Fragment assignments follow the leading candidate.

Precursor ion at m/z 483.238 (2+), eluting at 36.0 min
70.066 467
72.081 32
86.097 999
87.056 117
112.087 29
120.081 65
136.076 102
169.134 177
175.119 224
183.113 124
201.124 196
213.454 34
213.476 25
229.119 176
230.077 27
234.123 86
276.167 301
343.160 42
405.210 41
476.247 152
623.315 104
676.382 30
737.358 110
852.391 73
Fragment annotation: {"y1": 175.12, "y2": 276.17, "y3": 405.21, "y4": 476.25, "y5": 623.32, "y6": 737.36, "y7": 852.39, "b2": 229.12, "b3": 343.16, "a2": 201.12, "DN internal": 230.08, "Imm-L/I": 86.10, "Imm-N": 87.06, "Imm-R-17": 112.09, "Imm-F": 120.08}
Proposed peptide: LDNFAETR - very strong
Modifications: none
Monoisotopic mass: 964.4614 Da
Cleavages seen: 7 of 7
Source protein: Peptidase M13 (NS220_16415, A0A147ETF0)
Protein positions: 164-171
Measured neutral mass: 964.461 Da
Order not shown by the fragments: none

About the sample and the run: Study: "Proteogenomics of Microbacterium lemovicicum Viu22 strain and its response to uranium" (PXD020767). Organism(s): Microbacterium sp. LEw-1055. Sample details: strain: Viu22. Cleaved with trypsin. Instrument = Q Exactive HF.